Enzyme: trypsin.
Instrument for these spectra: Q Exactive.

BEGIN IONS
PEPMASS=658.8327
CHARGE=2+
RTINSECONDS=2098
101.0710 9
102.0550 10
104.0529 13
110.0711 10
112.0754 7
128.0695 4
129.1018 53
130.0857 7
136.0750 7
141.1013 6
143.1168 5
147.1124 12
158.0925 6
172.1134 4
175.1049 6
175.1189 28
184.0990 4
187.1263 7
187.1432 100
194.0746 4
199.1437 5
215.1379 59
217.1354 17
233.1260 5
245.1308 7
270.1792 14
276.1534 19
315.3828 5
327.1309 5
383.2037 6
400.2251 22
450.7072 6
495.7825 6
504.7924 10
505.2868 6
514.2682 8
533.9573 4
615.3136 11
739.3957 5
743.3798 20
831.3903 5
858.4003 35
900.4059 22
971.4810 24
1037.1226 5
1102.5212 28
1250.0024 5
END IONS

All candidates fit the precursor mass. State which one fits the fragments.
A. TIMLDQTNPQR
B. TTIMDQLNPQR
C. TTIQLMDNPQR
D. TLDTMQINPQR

Option A: TIMLDQTNPQR.

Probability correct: 0.99
Matched peaks: 101.0710 [imm(Q)]; 104.0529 [imm(M)]; 158.0925 [y1-NH3]; 175.1189 [y1]; 187.1432 [a2]; 215.1379 [b2]; 217.1354 [internal IM-CO]; 245.1308 [internal IM]; 383.2037 [y3-NH3]; 400.2251 [y3]; 514.2682 [y4]; 615.3136 [y5]; 743.3798 [y6]; 858.4003 [y7]; 900.4059 [b8-NH3]; 971.4810 [y8]; 1102.5212 [y9]